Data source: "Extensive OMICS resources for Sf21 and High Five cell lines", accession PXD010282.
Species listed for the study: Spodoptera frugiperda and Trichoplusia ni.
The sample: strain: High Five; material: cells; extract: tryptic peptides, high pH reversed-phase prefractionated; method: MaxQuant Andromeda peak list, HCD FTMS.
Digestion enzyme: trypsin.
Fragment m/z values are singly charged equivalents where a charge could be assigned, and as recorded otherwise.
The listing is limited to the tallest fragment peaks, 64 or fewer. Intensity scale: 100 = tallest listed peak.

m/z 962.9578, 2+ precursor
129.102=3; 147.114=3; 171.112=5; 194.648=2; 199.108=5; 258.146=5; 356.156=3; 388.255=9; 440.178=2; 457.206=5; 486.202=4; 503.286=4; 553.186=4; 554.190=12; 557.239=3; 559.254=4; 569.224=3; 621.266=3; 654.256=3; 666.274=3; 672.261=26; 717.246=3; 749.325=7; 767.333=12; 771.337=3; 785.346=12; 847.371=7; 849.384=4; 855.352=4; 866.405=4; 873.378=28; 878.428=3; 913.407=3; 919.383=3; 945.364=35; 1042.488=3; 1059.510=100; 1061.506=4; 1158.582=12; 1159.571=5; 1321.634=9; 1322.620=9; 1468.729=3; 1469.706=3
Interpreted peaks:
mz,ion
147.114,y(1) +K
388.255,y(3) +IQ
503.286,y(4) +D
1059.510,y(9)
1158.582,y(10) +V
1321.634,y(11) +Y
1468.729,y(12) +F
199.108,b(2) +TP
457.206,b(5) +SGN
767.333,b(7) +FY
866.405,b(8) +V
129.102,y(1)-H2O
1042.488,y(9)-NH3
440.178,b(5)-NH3
749.325,b(7)-H2O
849.384,b(8)-NH3
171.112,a(2)
258.146,a(3)
356.156,PSGN internal
557.239,PSGEW internal
672.261,PSGEWD internal
Peptide call: TPSGNFYVPSGEWDIQK [very strong]
Monoisotopic mass: 1923.9003 Da | Error: +0.4 ppm | Intensity explained: 59% | Organism: Spodoptera frugiperda | Measured neutral mass: 1923.901 Da